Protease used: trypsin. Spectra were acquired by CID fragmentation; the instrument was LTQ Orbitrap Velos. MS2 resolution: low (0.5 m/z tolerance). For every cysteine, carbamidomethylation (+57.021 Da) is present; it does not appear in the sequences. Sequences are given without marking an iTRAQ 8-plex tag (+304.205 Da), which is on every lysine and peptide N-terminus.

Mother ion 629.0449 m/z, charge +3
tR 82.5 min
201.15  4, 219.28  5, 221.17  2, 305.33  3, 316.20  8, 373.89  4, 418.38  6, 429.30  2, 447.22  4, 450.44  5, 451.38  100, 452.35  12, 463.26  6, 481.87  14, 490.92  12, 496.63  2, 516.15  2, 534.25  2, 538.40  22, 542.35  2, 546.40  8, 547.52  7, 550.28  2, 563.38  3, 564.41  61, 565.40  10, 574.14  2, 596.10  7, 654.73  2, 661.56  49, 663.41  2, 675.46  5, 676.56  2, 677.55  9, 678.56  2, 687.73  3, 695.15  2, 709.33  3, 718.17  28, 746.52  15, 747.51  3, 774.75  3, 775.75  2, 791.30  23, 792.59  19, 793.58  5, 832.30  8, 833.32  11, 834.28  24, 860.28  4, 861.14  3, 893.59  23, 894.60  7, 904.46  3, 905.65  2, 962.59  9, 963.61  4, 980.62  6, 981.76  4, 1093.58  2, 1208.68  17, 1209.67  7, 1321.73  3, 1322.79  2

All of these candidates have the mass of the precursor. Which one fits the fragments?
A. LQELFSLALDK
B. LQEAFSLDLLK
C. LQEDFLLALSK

Candidate B. Matched b and y ions stand at 4 for A, 15 for B and 5 for C.

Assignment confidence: firm, 99%
Fragment matches: {"y1": 451.38, "y2": 564.41, "y3": 677.55, "y4": 792.59, "b1": 418.38, "b2": 546.40, "b3": 675.46, "b4": 746.52, "b5": 893.59, "b5^2": 447.22, "b6": 980.62, "b6^2": 490.92, "b7": 1093.58, "b8": 1208.68, "b9": 1321.73, "b9^2": 661.56, "b10^2": 718.17, "b6-H2O": 962.59, "b6-H2O^2": 481.87, "b7-H2O^2": 538.40, "y1 isotope": 452.35, "y2 isotope": 565.40, "b3 isotope": 676.56, "y3 isotope": 678.56, "b4 isotope": 747.51, "y4 isotope": 793.58, "b5 isotope": 894.60, "b6 isotope": 981.76, "b8 isotope": 1209.67, "b9 isotope": 1322.79}